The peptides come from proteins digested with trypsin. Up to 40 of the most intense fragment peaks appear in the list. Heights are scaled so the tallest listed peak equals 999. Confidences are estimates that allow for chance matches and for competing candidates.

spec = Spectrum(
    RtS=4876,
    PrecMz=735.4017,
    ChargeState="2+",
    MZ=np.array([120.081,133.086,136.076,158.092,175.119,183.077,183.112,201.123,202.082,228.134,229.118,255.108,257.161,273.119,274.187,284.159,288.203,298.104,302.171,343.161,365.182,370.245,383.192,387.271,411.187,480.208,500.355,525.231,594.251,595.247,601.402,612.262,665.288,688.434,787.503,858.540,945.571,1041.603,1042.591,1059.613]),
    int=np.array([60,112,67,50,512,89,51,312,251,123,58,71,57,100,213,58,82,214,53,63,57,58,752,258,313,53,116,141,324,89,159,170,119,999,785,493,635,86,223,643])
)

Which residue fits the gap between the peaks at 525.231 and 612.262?
They sit 87.031 apart, and that matches serine (S) (residue mass 87.032).

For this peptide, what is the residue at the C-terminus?
Arginine, written R.

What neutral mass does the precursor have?
First m/z − 1.00728, then × 2: 1468.789 Da.

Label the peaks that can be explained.
175.119  y1 +R
274.187  y2 +V
387.271  y3 +I
500.355  y4 +I
601.402  y5 +T
688.434  y6 +S
787.503  y7 +V
858.540  y8 +A
945.571  y9 +S
1059.613  y10 +N
183.077  b2 +(-17.03)-QA
298.104  b3 +D
411.187  b4 +I
525.231  b5 +N
612.262  b6 +S
158.092  y1-17
257.161  y2-17
370.245  y3-17
1041.603  y10-18
1042.591  y10-17
594.251  b6-18
665.288  b7-18
383.192  a4
201.123  internal DI-28
202.082  internal NS
228.134  internal IN
229.118  internal DI
255.108  internal NSA-18
273.119  internal NSA
284.159  internal STI-18
302.171  internal STI
343.161  internal DIN

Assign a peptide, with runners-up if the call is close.
#1 (-17.03)-QADINSAVSTIIVR, almost certain